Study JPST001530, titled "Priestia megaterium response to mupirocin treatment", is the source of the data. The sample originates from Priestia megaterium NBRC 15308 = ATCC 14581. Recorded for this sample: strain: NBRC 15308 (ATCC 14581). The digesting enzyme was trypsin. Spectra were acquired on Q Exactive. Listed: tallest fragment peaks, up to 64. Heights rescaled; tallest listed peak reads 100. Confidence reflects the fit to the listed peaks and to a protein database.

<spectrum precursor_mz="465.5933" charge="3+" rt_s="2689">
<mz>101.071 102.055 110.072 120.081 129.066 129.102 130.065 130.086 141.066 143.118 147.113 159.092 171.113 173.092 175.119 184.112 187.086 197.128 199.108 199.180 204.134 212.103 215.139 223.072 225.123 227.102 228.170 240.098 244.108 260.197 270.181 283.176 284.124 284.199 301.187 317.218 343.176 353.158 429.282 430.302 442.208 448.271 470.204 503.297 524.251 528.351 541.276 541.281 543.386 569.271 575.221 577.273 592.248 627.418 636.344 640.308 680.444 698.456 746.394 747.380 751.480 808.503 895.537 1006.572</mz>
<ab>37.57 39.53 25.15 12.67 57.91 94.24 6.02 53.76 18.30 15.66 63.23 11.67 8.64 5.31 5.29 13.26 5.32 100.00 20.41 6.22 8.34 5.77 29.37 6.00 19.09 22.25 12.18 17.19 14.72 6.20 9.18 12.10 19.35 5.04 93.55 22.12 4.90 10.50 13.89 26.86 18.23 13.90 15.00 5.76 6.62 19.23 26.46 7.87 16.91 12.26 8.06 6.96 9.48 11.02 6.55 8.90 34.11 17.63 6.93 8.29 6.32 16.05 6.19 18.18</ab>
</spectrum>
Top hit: ELEQSGAHILGIK, secure, 99%
Mods: none
Elemental formula: C61H103N17O20
Theoretical neutral mass: 1393.7565 Da
Share of listed intensity explained: 43%
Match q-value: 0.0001
From protein: Pyruvate carboxylase (pyc, A0A0B6AIT7)
Protein positions: 702-714
Annotation: 129.10: y1-18, 147.11: y1, 130.09: y1-17, 102.06: a1, 101.07: imm(Q), 680.44: y6, 215.14: a2, 430.30: y4, 110.07: imm(H), 317.22: y3, 225.12: b2-18, 1006.57: y10-17, 543.39: y5, 808.50: y8, 448.27: y9(2+), 353.16: internal SGAH, 751.48: y7, 260.20: y2, 895.54: y9, 503.30: y10-18(2+), 284.20: internal ILG